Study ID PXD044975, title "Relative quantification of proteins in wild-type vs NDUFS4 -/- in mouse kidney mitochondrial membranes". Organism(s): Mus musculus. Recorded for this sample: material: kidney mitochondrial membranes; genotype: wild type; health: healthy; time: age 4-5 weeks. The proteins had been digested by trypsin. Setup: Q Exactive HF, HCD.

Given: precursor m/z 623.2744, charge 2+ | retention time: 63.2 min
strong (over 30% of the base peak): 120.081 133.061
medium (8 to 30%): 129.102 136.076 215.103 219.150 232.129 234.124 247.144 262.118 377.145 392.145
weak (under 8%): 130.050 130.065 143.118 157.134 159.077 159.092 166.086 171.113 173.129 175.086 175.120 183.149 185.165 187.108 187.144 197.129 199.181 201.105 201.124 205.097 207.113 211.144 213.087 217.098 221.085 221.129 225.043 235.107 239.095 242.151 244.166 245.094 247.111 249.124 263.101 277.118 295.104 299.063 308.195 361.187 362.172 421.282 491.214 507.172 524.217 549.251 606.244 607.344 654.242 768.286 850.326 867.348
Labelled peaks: y1 +N = 133.06 | y2 +V = 232.13 | b2 +NF = 262.12 | b3 +D = 377.15 | b4 +F = 524.22 | b6 +ED = 768.29 | b7 +V = 867.35 | y2-NH3 = 215.10 | y3-H2O = 361.19 | y3-NH3 = 362.17 | b2-NH3 = 245.09 | b7-NH3 = 850.33 | a2 = 234.12 | int(VF-CO) = 219.15 | int(FD-CO) = 235.11 | int(VF) = 247.14 | int(FE-CO) = 249.12 | int(FD) = 263.10 | int(FE) = 277.12 | int(DFE) = 392.15 | int(FEDV) = 491.21 | int(DFED) = 507.17 | imm(F) = 120.08
Hits:
  NFDFEDVFVN, 99%
PTMs: none
Molecular formula: C58H76N12O19
Calculated monoisotopic mass: 1244.5350 Da
Backbone bonds with an ion: 7 of 9
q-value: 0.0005
Protein's organism: Mus musculus
Neutral mass: 1244.534 Da
Stretches of unproven order: N1-F2, E5-D6